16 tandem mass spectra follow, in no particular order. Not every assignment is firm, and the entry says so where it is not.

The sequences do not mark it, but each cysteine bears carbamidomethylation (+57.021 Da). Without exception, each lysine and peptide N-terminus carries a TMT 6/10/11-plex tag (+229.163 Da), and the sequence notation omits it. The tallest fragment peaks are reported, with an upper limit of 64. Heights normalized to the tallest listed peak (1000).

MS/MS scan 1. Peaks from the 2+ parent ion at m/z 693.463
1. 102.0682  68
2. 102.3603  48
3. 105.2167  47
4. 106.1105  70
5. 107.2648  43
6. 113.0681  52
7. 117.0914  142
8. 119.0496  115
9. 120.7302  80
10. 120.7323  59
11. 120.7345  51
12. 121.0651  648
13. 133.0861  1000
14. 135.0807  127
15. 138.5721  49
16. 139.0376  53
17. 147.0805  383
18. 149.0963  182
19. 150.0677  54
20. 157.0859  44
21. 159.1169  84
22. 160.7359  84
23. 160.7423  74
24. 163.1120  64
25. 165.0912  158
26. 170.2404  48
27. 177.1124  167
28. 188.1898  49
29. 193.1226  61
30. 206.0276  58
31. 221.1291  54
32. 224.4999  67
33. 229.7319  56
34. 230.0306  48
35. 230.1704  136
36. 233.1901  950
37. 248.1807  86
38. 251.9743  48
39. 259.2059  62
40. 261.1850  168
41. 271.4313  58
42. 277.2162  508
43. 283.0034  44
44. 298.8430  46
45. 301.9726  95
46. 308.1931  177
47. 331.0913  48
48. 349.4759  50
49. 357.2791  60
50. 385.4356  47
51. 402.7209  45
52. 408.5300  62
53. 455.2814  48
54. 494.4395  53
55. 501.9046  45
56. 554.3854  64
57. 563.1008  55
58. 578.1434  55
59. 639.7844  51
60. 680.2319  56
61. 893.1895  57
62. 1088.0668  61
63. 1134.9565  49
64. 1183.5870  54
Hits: no reliable match
Observed mass: 1384.911 Da

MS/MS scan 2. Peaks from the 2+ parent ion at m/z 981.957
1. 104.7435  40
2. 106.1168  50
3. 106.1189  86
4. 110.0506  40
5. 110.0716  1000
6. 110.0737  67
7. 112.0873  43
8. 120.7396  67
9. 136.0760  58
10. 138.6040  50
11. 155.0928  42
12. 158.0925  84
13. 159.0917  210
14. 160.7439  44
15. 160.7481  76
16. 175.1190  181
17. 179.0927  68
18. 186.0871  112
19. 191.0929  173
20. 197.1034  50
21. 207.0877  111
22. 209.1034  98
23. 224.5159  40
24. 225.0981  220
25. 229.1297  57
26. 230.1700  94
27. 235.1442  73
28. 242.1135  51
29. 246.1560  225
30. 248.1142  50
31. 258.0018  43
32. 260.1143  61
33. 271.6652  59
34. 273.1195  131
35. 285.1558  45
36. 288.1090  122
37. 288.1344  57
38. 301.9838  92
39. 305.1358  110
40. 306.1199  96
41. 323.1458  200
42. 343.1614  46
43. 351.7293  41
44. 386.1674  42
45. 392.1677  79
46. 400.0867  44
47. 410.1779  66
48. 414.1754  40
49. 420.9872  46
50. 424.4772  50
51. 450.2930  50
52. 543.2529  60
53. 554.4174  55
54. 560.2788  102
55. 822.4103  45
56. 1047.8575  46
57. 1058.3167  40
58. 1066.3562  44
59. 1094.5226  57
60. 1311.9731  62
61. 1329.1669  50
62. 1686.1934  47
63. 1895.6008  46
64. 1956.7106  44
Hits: no reliable match
Observed mass: 1961.899 Da

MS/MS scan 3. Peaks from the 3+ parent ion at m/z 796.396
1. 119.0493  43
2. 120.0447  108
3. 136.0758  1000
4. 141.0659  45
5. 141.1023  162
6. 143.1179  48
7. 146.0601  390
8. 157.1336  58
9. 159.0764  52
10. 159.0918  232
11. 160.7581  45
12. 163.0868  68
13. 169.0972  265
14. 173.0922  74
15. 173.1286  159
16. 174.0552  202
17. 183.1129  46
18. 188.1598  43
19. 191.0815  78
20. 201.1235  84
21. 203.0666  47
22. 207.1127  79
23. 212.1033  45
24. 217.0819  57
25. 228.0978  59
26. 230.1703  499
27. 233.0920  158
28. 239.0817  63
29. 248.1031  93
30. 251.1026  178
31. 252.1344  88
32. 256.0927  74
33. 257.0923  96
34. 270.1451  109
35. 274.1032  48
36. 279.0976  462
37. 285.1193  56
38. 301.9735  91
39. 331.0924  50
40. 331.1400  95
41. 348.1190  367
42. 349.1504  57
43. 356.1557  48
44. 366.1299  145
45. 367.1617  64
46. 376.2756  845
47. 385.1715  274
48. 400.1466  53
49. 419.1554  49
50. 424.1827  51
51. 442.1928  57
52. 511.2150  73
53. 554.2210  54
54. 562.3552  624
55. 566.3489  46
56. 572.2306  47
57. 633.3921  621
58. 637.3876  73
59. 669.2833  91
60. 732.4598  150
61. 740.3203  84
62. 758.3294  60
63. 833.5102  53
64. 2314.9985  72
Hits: not identified
Observed mass: 2386.166 Da

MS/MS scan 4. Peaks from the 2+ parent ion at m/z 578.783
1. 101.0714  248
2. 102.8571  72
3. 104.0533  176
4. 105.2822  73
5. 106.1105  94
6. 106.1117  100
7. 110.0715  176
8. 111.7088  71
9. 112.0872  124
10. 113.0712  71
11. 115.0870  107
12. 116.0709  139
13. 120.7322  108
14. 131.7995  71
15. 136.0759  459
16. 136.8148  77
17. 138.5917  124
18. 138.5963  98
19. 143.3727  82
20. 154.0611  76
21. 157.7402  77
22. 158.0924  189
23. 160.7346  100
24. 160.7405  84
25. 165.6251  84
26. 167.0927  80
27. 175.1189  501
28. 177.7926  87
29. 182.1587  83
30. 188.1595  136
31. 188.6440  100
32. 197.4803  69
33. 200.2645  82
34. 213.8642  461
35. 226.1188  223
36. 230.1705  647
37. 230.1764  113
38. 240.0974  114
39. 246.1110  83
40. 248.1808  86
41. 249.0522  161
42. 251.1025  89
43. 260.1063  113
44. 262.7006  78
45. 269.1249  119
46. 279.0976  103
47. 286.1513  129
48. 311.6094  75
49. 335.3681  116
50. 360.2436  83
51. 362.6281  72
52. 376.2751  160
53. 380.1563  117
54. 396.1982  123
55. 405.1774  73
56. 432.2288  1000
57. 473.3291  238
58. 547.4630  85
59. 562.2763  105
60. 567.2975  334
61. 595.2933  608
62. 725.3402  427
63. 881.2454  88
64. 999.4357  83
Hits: no confident match
Observed mass: 1155.551 Da

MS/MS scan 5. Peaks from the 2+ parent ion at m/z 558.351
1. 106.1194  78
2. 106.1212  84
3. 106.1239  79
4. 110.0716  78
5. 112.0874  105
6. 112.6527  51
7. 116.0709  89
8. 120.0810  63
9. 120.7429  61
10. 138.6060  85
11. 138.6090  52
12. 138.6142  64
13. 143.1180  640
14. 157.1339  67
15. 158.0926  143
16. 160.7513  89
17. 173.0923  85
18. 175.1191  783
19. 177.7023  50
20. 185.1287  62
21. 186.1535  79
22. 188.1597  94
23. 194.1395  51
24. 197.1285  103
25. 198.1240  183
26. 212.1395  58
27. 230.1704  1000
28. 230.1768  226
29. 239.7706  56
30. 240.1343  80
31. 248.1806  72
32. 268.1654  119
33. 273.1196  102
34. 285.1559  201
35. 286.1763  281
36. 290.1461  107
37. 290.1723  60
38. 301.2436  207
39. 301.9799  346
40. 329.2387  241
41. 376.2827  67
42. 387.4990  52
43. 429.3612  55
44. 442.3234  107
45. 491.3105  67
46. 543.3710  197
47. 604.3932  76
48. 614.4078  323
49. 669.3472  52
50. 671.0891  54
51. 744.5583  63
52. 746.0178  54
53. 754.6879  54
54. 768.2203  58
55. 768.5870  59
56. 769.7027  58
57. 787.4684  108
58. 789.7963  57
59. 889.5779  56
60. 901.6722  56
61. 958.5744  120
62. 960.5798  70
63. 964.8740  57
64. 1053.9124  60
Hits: {"VITALVDR": "very likely, 85%"}
Monoisotopic mass: 1114.6913 Da
Cleavages seen: 6 of 7
Observed mass: 1114.687 Da
Peaks accounted for: y1 175.1191; y2 290.1461; y7 787.4684; b1 329.2387; b2 442.3234; b3 543.3710; b4 614.4078; y1-NH3 158.0926; y2-NH3 273.1196; a1 301.2436; ITA-H2O internal 268.1654; ITA internal 286.1763; R-NH3 immonium 112.0874; intact tag 230.1704

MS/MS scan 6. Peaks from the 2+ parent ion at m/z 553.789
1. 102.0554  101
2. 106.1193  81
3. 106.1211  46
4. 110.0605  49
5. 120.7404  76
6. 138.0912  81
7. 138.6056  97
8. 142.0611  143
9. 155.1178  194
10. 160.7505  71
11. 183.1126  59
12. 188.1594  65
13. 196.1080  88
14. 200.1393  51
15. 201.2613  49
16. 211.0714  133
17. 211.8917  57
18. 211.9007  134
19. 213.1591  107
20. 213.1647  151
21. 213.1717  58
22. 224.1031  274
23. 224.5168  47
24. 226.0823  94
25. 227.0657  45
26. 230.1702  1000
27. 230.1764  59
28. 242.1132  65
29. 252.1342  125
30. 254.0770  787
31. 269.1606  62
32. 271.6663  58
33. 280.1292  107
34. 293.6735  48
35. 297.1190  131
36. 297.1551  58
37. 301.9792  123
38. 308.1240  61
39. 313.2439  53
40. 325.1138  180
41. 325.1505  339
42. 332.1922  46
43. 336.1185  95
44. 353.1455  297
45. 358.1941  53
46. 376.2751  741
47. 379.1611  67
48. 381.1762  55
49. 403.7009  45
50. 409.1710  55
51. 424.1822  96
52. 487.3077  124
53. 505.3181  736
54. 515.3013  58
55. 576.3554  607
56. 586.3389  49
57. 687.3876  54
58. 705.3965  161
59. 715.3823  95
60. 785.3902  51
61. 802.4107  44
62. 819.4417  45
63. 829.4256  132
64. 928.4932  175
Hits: no reliable match
Observed mass: 1105.563 Da

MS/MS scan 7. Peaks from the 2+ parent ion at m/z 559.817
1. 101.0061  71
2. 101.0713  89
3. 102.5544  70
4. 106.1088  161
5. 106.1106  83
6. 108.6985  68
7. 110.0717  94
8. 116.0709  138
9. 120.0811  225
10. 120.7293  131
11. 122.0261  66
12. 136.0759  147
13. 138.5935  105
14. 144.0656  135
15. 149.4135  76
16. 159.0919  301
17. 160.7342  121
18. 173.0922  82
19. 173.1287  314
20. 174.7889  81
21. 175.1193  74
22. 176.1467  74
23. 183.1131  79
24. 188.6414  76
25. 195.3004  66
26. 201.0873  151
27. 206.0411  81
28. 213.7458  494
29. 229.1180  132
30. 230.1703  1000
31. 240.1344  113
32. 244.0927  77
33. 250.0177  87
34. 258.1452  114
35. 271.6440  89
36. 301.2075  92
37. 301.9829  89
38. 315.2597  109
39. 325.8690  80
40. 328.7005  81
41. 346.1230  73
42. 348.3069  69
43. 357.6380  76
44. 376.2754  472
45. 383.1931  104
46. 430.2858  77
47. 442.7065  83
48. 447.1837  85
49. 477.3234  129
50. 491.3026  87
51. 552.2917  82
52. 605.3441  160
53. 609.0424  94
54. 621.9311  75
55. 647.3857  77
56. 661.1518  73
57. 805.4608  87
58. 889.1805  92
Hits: not identified
Observed mass: 1117.619 Da

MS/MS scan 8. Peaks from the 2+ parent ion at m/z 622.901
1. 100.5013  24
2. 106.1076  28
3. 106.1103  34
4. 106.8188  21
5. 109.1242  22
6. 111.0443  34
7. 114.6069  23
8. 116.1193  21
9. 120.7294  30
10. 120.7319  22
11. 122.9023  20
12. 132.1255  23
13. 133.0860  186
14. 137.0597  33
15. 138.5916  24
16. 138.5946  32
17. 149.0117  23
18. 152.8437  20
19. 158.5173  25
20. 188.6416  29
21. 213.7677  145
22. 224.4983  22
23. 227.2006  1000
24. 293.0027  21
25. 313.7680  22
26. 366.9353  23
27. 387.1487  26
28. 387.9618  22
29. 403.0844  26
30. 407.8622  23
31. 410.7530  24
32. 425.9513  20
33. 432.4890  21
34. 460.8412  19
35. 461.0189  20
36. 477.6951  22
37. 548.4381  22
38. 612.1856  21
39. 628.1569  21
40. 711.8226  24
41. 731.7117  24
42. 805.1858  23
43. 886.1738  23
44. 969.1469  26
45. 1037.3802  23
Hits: unknown
Observed mass: 1243.787 Da

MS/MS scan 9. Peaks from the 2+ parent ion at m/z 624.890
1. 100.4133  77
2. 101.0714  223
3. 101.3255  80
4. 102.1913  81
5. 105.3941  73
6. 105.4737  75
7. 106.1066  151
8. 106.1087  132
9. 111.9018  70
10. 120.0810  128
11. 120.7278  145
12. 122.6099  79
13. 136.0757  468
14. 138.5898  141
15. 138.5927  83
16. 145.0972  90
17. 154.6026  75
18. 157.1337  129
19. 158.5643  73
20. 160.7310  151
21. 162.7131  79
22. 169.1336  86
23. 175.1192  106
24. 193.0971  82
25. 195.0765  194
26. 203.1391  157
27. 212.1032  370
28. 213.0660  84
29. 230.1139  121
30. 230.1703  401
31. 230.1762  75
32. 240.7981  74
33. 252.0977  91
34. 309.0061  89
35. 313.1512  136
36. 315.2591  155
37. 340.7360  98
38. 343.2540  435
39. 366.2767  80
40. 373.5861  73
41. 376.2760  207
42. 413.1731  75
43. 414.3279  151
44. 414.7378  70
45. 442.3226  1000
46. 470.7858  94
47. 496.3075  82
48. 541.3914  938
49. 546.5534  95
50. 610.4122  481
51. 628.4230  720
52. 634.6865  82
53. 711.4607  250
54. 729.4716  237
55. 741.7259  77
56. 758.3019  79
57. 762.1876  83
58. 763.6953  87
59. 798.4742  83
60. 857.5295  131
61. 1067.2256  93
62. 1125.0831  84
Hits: not identified
Observed mass: 1247.765 Da

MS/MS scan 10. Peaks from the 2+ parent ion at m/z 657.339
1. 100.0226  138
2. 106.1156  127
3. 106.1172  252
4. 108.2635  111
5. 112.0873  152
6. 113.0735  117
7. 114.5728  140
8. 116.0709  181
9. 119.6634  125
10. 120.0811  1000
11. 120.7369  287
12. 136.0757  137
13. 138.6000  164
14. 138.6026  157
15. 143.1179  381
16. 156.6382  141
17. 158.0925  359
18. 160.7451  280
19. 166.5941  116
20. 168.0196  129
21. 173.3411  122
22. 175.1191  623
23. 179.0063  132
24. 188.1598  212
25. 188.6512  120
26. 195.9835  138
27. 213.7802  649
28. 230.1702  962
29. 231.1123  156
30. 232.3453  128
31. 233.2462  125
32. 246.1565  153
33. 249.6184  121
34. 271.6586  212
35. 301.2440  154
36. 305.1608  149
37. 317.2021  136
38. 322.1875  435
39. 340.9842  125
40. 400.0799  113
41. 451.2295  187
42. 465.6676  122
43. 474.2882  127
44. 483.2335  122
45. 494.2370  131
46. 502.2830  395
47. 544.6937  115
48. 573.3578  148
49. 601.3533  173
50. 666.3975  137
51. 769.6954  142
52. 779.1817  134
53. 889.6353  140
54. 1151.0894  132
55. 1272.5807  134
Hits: {"SQGVFDEFR": "very likely, 85%"}
Monoisotopic mass: 1312.6615 Da
Cleavages seen: 6 of 8
Observed mass: 1312.663 Da
Peaks accounted for: y1 175.1191; y2 322.1875; y3 451.2295; b1 317.2021; b3 502.2830; b4 601.3533; y1-NH3 158.0925; y2-NH3 305.1608; a3 474.2882; a4 573.3578; R-NH3 immonium 112.0873; F immonium 120.0811; intact tag 230.1702

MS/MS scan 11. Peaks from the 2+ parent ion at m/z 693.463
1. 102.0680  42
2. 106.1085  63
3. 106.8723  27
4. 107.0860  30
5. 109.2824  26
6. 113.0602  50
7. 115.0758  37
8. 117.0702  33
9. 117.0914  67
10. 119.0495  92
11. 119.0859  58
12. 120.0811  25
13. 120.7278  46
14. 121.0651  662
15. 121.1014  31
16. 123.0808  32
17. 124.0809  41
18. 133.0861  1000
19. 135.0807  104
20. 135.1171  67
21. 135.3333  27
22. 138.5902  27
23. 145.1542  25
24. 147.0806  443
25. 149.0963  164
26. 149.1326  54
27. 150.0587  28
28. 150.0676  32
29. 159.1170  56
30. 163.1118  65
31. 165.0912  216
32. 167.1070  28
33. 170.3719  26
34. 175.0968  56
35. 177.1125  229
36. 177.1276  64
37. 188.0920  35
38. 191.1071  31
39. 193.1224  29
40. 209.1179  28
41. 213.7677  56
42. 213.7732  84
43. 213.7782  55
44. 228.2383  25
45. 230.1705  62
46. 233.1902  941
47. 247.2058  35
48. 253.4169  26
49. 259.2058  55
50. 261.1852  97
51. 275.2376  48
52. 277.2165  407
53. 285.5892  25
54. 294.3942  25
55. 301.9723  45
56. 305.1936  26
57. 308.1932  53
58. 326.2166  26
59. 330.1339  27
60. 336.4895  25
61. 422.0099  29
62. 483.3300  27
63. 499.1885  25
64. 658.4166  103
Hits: unknown
Observed mass: 1384.911 Da

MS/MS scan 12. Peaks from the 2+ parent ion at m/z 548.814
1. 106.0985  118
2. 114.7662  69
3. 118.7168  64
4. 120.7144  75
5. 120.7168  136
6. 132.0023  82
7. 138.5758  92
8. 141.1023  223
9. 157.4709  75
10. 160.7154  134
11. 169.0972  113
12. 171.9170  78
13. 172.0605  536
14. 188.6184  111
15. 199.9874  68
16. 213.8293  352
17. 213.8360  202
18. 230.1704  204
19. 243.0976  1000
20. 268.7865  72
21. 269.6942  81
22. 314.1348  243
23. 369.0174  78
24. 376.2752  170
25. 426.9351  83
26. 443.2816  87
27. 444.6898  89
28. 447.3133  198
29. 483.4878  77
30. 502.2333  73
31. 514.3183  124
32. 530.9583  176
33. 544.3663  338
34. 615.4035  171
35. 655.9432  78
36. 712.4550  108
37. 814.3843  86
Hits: none found
Observed mass: 1095.613 Da

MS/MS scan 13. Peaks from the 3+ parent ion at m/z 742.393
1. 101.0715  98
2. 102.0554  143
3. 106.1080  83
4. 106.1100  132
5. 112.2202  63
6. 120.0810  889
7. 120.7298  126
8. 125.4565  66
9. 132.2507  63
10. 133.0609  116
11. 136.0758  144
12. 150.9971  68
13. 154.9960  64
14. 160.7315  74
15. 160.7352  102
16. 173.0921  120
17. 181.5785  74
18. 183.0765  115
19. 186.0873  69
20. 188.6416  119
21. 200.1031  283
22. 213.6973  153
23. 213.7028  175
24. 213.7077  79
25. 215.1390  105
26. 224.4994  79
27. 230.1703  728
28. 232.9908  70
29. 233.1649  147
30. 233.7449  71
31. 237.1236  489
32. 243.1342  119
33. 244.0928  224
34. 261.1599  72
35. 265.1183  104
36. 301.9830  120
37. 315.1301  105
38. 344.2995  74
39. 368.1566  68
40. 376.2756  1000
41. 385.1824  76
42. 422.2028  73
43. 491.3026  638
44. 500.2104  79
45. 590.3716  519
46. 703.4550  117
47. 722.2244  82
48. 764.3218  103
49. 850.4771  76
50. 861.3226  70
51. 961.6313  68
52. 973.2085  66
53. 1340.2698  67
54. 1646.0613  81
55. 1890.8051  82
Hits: no peptide assigned
Observed mass: 2224.157 Da

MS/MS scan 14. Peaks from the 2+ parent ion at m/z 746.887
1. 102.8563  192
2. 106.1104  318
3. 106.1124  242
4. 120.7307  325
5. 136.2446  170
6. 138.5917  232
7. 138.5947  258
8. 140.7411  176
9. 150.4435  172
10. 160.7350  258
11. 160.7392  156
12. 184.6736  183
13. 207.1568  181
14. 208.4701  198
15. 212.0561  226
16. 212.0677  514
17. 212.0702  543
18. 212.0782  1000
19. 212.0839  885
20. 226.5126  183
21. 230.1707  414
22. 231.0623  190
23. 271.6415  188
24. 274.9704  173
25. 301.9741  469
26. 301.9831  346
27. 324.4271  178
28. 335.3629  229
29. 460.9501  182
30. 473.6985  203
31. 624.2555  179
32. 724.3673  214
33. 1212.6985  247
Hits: unassigned
Observed mass: 1491.759 Da

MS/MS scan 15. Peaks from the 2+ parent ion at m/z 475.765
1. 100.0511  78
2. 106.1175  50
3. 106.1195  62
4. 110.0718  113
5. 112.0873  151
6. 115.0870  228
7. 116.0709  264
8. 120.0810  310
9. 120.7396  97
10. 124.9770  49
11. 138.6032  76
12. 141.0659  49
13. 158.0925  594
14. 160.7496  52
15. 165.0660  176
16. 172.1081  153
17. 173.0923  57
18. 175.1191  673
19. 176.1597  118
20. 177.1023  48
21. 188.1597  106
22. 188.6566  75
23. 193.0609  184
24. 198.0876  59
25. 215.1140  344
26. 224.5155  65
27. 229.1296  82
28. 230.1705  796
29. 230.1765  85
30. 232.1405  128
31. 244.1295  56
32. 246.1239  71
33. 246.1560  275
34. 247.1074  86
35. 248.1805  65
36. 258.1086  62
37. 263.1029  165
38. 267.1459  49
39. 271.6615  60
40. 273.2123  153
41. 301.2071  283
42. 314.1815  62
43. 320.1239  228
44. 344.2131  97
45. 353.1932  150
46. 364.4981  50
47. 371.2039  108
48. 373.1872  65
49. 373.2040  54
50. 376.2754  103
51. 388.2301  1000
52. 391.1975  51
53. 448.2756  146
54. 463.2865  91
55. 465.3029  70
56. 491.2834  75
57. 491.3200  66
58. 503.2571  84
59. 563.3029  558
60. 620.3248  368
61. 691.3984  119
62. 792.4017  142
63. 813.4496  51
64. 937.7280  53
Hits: {"AFDGVGR": "very likely, 90%"}
Monoisotopic mass: 949.5184 Da
Cleavages seen: 6 of 6
Observed mass: 949.515 Da
Peaks accounted for: y1 175.1191; y2 232.1405; y4 388.2301; y5 503.2571; b1 301.2071; b2 448.2756; b3 563.3029; b4 620.3248; y1-NH3 158.0925; y2-NH3 215.1140; y3-NH3 314.1815; y4-NH3 371.2039; a1 273.2123; FD internal 263.1029; FDG internal 320.1239; R-NH3 immonium 112.0873; F immonium 120.0810; intact tag 230.1705

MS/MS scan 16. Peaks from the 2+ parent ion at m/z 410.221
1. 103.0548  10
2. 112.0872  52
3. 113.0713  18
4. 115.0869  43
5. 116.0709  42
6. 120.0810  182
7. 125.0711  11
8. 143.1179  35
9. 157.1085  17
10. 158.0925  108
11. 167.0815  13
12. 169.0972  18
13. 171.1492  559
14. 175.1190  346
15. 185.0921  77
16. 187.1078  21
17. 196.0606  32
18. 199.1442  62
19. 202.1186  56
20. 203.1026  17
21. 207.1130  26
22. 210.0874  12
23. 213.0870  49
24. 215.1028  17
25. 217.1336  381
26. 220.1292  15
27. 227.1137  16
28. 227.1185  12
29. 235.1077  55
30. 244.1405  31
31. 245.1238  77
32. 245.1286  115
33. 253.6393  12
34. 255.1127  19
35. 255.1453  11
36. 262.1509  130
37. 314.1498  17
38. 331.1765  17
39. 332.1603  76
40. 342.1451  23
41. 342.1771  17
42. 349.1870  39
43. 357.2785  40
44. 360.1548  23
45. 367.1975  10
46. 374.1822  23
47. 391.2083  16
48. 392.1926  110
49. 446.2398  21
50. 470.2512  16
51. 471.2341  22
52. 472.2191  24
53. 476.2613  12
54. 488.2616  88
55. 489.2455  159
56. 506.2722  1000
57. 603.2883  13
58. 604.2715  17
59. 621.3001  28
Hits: no confident match
Observed mass: 818.427 Da

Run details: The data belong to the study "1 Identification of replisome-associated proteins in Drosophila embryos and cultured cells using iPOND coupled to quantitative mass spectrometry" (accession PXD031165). This sample is of Drosophila melanogaster origin. Cleavage enzyme: trypsin. Ion dissociation was performed by HCD.